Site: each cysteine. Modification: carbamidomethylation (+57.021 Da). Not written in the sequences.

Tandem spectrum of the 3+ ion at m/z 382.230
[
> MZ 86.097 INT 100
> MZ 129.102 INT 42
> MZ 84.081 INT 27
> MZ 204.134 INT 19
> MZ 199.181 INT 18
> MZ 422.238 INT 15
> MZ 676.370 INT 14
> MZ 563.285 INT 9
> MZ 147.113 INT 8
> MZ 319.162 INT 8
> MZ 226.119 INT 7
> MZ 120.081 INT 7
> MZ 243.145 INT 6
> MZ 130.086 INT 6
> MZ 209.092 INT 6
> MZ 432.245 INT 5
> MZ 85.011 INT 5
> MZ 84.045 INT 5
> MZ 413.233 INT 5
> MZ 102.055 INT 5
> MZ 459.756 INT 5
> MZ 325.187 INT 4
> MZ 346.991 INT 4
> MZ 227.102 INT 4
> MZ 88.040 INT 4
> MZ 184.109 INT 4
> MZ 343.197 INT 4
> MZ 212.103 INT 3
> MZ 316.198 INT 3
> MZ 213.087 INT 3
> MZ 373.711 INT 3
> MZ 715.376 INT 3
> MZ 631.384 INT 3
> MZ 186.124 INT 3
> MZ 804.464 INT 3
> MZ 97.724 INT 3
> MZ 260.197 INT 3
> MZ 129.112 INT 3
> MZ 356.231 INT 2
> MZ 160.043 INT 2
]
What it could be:
  LINKIMLDGK, probability 0.99
Calculated monoisotopic mass: 1143.6686 Da
Matched intensity: 73%
Cleavages seen: 8 of 9
Neutral mass: 1143.668 Da
Peaks accounted for:
[
> MZ 86.097 INT 100 <L/I immonium>
> MZ 129.102 INT 42 <y1-H2O+>
> MZ 84.081 INT 27 <K-NH3 immonium>
> MZ 204.134 INT 19 <y2+>
> MZ 199.181 INT 18 <a2+>
> MZ 422.238 INT 15 <unassigned>
> MZ 676.370 INT 14 <y6+>
> MZ 563.285 INT 9 <y5+>
> MZ 147.113 INT 8 <y1+>
> MZ 319.162 INT 8 <y3+>
> MZ 226.119 INT 7 <unassigned>
> MZ 120.081 INT 7 <unassigned>
> MZ 243.145 INT 6 <int NK>
> MZ 130.086 INT 6 <y1-NH3+>
> MZ 209.092 INT 6 <unassigned>
> MZ 432.245 INT 5 <y4+>
> MZ 85.011 INT 5 <unassigned>
> MZ 84.045 INT 5 <unassigned>
> MZ 413.233 INT 5 <unassigned>
> MZ 102.055 INT 5 <unassigned>
> MZ 459.756 INT 5 <y8++>
> MZ 325.187 INT 4 <unassigned>
> MZ 346.991 INT 4 <unassigned>
> MZ 227.102 INT 4 <unassigned>
> MZ 88.040 INT 4 <D immonium>
> MZ 184.109 INT 4 <unassigned>
> MZ 343.197 INT 4 <unassigned>
> MZ 212.103 INT 3 <unassigned>
> MZ 316.198 INT 3 <unassigned>
> MZ 213.087 INT 3 <unassigned>
> MZ 373.711 INT 3 <unassigned>
> MZ 715.376 INT 3 <unassigned>
> MZ 631.384 INT 3 <unassigned>
> MZ 186.124 INT 3 <y2-H2O+>
> MZ 804.464 INT 3 <y7+>
> MZ 97.724 INT 3 <unassigned>
> MZ 260.197 INT 3 <unassigned>
> MZ 129.112 INT 3 <unassigned>
> MZ 356.231 INT 2 <int INK>
> MZ 160.043 INT 2 <unassigned>
]

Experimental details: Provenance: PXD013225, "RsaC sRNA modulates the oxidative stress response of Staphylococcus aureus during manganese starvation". The sample analysed here came from Staphylococcus aureus. Proteolysis: trypsin.